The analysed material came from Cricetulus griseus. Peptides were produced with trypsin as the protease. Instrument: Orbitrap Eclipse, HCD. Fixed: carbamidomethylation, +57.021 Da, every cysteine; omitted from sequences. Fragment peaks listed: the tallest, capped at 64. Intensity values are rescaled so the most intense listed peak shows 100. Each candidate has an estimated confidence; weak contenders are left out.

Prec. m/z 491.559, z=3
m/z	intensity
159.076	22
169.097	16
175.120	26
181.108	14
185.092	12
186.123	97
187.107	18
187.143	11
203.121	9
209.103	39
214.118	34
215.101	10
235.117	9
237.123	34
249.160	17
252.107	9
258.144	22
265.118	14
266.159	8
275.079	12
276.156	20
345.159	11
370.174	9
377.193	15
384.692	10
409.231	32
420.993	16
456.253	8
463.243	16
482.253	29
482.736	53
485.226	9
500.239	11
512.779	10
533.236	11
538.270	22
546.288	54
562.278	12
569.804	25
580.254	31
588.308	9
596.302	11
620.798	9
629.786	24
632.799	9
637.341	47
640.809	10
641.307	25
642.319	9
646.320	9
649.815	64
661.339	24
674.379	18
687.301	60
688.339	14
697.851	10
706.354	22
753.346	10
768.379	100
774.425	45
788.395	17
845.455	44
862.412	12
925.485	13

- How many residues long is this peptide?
  12 residues.

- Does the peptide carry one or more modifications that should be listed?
  Modifications to report: none.

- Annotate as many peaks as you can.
  687.301 y11++; 580.254 y9++; 629.786 y10++; 258.144 y2-H2O; 276.156 y2; 187.107 a2; 862.412 y7; 500.239 y8++; 533.236 b9-NH3++; 215.101 b2

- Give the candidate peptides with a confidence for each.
  VDVCHDVEKDEK (confidence 99%)

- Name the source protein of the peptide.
  Probable ATP-dependent RNA helicase DDX5 (Ddx5, G3HCT4), residues 317 to 328.